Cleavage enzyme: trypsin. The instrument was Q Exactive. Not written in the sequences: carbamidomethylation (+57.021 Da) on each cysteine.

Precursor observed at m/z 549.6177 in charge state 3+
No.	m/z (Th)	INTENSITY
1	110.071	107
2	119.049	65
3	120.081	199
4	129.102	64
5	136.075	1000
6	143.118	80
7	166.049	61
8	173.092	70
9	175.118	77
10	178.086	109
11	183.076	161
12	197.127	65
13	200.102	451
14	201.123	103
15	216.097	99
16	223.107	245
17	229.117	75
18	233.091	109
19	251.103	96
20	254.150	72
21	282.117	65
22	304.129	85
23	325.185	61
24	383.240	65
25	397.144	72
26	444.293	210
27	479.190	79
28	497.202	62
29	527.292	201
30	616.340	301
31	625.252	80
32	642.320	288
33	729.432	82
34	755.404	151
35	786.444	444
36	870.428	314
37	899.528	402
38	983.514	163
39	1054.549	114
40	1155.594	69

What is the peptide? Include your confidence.
YSAGLTALDIDSGHVK
Posterior probability: 99%

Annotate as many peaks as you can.
immonium H at 110.071, y1-H2O at 129.102, immonium Y at 136.075, int(TA) at 173.092, int(LD-CO) at 201.123, int(SAG) at 216.097, a2 at 223.107, int(LD) at 229.117, b2-H2O at 233.091, b2 at 251.103, int(SGH) at 282.117, b3-H2O at 304.129, y3 at 383.240, int(DSGH) at 397.144, y5 at 527.292, y6 at 642.320, y7 at 755.404, y8 at 870.428, y9 at 983.514, y10 at 1054.549, y11 at 1155.594
Another precursor seems to contribute: AQLGIGDGLVR, 2+, precursor 549.82. Ions: y1 at 175.118, b2 at 200.102, y4 at 444.293, y6 at 616.340, y8 at 786.444, y9 at 899.528